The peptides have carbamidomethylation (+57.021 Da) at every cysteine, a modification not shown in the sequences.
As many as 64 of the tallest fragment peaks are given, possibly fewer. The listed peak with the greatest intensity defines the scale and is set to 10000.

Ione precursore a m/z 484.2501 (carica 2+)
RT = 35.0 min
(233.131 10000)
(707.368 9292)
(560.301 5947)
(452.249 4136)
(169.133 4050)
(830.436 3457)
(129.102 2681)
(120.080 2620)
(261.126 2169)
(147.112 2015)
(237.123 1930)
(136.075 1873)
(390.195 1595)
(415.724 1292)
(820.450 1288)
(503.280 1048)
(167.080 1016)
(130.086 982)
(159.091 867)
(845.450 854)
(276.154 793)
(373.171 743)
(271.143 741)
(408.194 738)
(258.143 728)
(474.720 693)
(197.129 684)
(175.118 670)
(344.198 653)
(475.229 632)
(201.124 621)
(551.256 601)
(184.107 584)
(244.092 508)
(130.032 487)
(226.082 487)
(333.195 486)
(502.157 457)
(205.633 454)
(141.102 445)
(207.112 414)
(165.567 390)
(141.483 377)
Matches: {"M[Oxidation]LFGLNEK": "almost certain, 99%"}
Elemental formula: C43H70N10O13S | Matched intensity: 68% | Bonds covered: 7 of 7 | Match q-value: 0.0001 | Precursor neutral mass: 966.486 Da | Residues whose order the peaks leave open: none
Labelled peaks: imm. F 120.080 | y1-H2O 129.102 | y1-NH3 130.086 | y1 147.112 | b2-CH4SO 197.129 | internal-NE-H2O 226.082 | a2 233.131 | internal-NE 244.092 | y2-H2O 258.143 | b2 261.126 | y2 276.154 | b3-CH4SO 344.198 | y3-NH3 373.171 | y3 390.195 | b3 408.194 | precursor-CH4SO++ 452.249 | y4 503.280 | y5 560.301 | y6 707.368 | y7 820.450

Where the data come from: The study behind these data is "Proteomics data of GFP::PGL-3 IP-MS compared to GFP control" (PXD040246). Organism(s): Caenorhabditis elegans. Conditions of this sample: material: embryos; treatment: heat stress (26 °C); extract: GFP-Trap immunoprecipitation. Protein cleavage by trypsin. Run on Orbitrap Exploris 480, fragmented with HCD.